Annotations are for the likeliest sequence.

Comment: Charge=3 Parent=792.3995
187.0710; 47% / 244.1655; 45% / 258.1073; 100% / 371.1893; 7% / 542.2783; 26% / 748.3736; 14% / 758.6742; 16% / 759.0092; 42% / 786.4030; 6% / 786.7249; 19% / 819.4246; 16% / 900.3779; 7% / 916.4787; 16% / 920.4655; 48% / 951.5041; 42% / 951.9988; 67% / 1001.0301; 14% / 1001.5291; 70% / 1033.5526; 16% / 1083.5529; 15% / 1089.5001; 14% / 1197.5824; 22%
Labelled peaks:
  748.3736 y6
  819.4246 y7
  920.4655 y8
  1033.5526 y9
  1083.5529 b10
  542.2783 b10 2+
  951.5041 b9-NH3
  786.4030 p-H2O 3+
  786.7249 p-NH3 3+
Top candidate: QLRDAPLSSDMQLTALEHGHR
Confidence: 0.90
Formula: C99H163N33O33S
Cleavages seen: 5 of 20
Measured neutral mass: 2374.177 Da

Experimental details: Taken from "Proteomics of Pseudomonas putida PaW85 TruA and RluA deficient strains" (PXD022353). Derived from Pseudomonas putida KT2440. Conditions of this sample: strain: PaW85 (KT2440 isogenic); material: whole cells; genotype: rluA deletion; medium: M9 glucose + casamino acids; time: mid-log phase. For digestion, trypsin was used. For these measurements the instrument was LTQ Orbitrap XL.